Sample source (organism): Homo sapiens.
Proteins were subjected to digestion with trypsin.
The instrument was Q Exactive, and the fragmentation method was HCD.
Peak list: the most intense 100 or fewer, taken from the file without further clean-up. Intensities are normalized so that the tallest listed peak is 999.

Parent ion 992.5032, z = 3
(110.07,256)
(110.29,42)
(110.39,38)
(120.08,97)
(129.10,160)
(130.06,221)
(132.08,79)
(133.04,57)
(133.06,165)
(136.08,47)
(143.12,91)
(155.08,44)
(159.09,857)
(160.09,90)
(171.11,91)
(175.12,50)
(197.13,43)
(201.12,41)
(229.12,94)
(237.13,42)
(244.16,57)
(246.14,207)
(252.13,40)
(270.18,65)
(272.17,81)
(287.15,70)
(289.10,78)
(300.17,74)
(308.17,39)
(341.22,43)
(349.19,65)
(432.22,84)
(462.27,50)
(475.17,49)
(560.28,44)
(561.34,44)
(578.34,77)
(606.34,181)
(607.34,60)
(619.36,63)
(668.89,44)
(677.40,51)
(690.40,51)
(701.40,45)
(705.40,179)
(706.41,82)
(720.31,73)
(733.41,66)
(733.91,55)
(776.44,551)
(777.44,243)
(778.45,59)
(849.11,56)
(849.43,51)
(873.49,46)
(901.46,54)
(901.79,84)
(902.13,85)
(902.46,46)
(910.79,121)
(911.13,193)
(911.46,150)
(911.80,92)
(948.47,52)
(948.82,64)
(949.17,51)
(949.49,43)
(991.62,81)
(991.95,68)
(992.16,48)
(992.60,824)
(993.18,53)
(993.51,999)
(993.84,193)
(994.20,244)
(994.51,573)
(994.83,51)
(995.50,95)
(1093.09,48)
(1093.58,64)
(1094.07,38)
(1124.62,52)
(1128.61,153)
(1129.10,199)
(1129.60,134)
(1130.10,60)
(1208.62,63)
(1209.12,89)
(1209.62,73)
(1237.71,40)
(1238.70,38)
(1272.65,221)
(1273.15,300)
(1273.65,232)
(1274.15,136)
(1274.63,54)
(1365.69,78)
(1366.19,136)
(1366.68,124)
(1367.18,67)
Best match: AVVAQHVAPPPGIVEIDSEKFAC[Carbamidomethyl]QWLN - very high
Mods: carbamidomethylation on C23; Matched intensity: 56%; Protein match: AT-rich interactive domain-containing protein 2 (ARID2, Q68CP9); Protein positions: 503-529; Termini: one end was not made by the enzyme
Peak labels:
159.09 → imm(W)
776.44 → b8
1273.15 → b24++ iso1
110.07 → imm(H)
777.44 → b8 iso1
1273.65 → b24++ iso2
1272.65 → b24++
246.14 → y2
1129.10 → b22++ iso1
606.34 → b6
705.40 → b7
133.06 → y1
1128.61 → b22++
1274.15 → b24++ iso3
1366.19 → b25++ iso1
1129.60 → b22++ iso2
1366.68 → b25++ iso2
120.08 → imm(F)
229.12 → y2-NH3
143.12 → a2
171.11 → b2
160.09 → imm(W) iso1
1209.12 → b23++ iso1
432.22 → y3
706.41 → b7 iso1
272.17 → internal WL-CO
1365.69 → b25++
289.10 → internal C[Carbamidomethyl]Q
578.34 → a6
300.17 → internal WL
720.31 → y5
1209.62 → b23++ iso2
1367.18 → b25++ iso3
733.41 → b15++
270.18 → b3
349.19 → internal PPPG
1093.58 → b21++ iso1
1208.62 → b23++
619.36 → b13++
1130.10 → b22++ iso3
607.34 → b6 iso1
778.45 → b8 iso2
133.04 → imm(C(cam))
733.91 → b15++ iso1
1124.62 → b12
462.27 → internal PPPGI
475.17 → internal C[Carbamidomethyl]QW
1093.09 → b21++
873.49 → b9
155.08 → internal PG
561.34 → internal PPPGIV
560.28 → y4
668.89 → b14++
341.22 → b4
237.13 → internal HV
252.13 → internal PPG
1237.71 → b13
308.17 → internal HVA